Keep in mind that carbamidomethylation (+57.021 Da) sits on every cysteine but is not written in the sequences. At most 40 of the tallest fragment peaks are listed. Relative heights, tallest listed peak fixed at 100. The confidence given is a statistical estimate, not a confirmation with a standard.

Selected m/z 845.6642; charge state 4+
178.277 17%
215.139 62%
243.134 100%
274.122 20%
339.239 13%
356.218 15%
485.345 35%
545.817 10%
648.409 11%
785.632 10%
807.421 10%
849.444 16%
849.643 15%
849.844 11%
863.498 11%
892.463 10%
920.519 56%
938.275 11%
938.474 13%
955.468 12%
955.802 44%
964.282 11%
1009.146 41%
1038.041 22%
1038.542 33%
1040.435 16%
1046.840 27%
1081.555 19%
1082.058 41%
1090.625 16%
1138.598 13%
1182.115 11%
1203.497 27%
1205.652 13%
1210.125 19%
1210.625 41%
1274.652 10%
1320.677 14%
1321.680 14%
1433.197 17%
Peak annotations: 215.139 is a2, 243.134 is b2, 274.122 is internal LC, 339.239 is internal PLK, 356.218 is b3, 485.345 is y4, 545.817 is y10^2, 648.409 is y5, 863.498 is y7, 920.519 is y8, 955.468 is y27^3, 1038.041 is y19^2, 1038.542 is y19^2+i, 1081.555 is y20^2, 1082.058 is y20^2+i, 1090.625 is y10, 1205.652 is y11, 1210.125 is y23^2, 1210.625 is y23^2+i, 1320.677 is y12, 1321.680 is y12+i
Peptide: LELCSDDQGSLSPARETSIDDGLGSQYPLKK
P(correct): 90%
Modifications: only the fixed ones
Calculated mass: 3378.6249 Da
Precursor mass error: +0.8 ppm
Bonds covered: 13 of 30
Taxon: Homo sapiens
Neutral mass: 3378.628 Da

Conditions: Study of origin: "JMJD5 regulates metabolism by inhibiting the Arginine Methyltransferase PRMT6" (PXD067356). Organisms in this study: Homo sapiens and Mus musculus. Conditions of this sample: genotype: JMJD5 wild type. Digestion of the proteins employed trypsin. Instrument: Orbitrap Fusion Lumos, HCD.